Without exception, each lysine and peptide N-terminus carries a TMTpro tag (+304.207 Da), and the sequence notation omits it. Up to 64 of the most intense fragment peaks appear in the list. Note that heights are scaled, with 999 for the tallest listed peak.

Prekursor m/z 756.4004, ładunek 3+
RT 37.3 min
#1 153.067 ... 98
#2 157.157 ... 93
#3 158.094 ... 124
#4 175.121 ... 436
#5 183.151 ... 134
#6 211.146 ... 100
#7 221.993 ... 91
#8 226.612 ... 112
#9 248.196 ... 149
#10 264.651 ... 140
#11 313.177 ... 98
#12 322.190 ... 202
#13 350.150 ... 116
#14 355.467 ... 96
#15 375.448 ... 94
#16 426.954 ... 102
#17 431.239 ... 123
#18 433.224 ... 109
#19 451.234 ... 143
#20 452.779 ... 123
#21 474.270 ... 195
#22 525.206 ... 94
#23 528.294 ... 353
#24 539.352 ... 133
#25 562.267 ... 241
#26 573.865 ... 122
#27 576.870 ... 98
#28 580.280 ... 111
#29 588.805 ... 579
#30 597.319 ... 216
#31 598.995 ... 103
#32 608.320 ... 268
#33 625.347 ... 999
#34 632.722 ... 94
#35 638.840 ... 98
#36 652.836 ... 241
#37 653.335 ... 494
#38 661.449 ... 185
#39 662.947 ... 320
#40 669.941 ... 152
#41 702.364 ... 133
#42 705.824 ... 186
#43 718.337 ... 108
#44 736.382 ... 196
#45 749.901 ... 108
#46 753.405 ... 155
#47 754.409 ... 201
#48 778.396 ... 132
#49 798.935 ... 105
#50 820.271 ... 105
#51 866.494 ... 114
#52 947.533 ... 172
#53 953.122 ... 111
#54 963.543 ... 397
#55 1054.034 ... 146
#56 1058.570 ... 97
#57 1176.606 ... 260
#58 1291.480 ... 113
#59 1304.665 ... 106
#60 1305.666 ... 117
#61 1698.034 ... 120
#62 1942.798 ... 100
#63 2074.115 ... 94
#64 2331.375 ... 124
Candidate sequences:
1) RSAAAADGGDQPLQPPGAAGR | 90%
Modifications: only the fixed ones
Calculated monoisotopic mass: 2266.1739 Da
Precursor error: +2.4 ppm
Intensity explained: 48%
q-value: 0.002
From protein: XK-related protein 6 (Xkr6, E9Q6C8)
Position in protein: 82-102
Protein's organism: Mus musculus
Observed mass: 2266.179 Da
Order not fixed by the main ion series: R1-D7, G8-D10, G17-G20
What each peak is: 175.121 = y1; 431.239 = y5; 528.294 = y6; 264.651 = y6^2+; 625.347 = y7; 313.177 = y7^2+; 753.405 = y8; 866.494 = y9; 963.543 = y10; 947.533 = b7; 474.270 = b7^2+; 1176.606 = b10; 588.805 = b10^2+; 1304.665 = b11; 652.836 = b11^2+; 158.094 = y1-NH3; 608.320 = y7-NH3; 736.382 = y8-NH3; 183.151 = internal PL-CO; 211.146 = internal PL; 451.234 = internal PPGAAG; 1305.666 = b11 isotope

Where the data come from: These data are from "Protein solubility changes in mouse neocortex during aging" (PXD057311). Sample source (organism): Mus musculus. Enzymatic digestion was performed using trypsin. Fragment spectra were generated by HCD and measured on Orbitrap Exploris 480.